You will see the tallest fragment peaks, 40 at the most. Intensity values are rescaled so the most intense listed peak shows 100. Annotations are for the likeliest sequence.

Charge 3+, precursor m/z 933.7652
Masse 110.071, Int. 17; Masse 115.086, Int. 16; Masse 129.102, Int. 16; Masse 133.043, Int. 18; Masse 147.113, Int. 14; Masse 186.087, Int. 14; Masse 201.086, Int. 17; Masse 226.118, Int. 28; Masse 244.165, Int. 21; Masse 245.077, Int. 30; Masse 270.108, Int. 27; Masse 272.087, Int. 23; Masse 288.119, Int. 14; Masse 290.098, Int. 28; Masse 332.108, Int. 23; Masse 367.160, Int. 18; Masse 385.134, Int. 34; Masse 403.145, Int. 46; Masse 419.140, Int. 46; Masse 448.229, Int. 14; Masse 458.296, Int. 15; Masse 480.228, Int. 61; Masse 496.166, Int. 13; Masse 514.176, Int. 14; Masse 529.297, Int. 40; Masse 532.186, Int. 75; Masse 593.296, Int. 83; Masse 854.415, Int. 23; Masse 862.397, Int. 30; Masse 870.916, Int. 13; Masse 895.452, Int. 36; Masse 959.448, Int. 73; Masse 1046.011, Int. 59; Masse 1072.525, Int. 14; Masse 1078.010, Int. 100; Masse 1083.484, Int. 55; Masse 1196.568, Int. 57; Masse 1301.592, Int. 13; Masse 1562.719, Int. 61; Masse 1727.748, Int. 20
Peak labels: 147.11 = y1, 593.30 = y5, 862.40 = y8, 959.45 = y9, 480.23 = y9(2+), 1072.53 = y10, 1301.59 = y13, 870.92 = y17(2+), 1078.01 = y21(2+), 201.09 = b2, 288.12 = b3, 403.15 = b4, 532.19 = b5, 1727.75 = b17, 129.10 = y1-18, 529.30 = y5-64, 895.45 = y9-64, 448.23 = y9-64(2+), 1046.01 = y21-64(2+), 270.11 = b3-18, 385.13 = b4-18, 514.18 = b5-18, 245.08 = internal DE, 272.09 = internal SSD-18, 290.10 = internal SSD, 332.11 = internal SDE, 367.16 = internal PPGD, 419.14 = internal SSDE
Potential peptides:
#1 (+42.01)-ASSDELPGPYPARDGGDIPPGDPTTM(+15.99)K (highly likely)
PTMs: acetylation on the N-terminus and oxidation on M26
Chemical formula: C119H183N31O45S
Mass error: +1.2 ppm
Backbone bonds with an ion: 12 of 26
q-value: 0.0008
Precursor neutral mass: 2798.274 Da
Order not shown by the fragments: A1-S2, P7-Y10, P11-D14, G15-D17, P20-D22, P23-M26

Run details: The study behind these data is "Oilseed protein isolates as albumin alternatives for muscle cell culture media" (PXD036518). The digesting enzyme was trypsin. The instrument in this experiment was Orbitrap Exploris 480; ions were fragmented by HCD.